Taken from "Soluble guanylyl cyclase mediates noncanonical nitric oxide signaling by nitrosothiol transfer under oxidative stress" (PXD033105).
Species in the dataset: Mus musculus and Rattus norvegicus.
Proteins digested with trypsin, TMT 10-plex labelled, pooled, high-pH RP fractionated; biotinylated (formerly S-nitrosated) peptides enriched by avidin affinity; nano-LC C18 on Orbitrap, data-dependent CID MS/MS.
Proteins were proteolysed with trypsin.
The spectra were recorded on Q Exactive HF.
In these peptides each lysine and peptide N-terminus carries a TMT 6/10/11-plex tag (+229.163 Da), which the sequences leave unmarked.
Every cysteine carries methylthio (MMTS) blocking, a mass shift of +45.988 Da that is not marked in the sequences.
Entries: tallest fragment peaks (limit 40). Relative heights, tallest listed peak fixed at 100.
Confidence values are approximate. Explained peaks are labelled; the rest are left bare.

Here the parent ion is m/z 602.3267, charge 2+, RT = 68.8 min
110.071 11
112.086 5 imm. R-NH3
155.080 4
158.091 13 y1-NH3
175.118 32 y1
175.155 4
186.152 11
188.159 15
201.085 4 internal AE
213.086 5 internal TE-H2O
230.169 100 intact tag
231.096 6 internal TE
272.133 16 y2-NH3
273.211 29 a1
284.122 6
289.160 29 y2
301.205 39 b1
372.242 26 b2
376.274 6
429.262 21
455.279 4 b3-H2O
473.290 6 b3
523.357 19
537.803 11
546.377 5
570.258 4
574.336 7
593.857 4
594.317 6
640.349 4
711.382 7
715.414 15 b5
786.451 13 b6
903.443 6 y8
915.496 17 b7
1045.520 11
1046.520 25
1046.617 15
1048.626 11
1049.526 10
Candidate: AATELAENR - very strong, 99%
Mods: only the fixed ones | Formula: C47[13C]4H87N14[15N]O18 | Mass error: -5.8 ppm | Bonds covered: 7 of 8 | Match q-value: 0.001 | Source protein: Microtubule-actin cross-linking factor 1 (Macf1, D3ZHV2) | Location: 1674-1682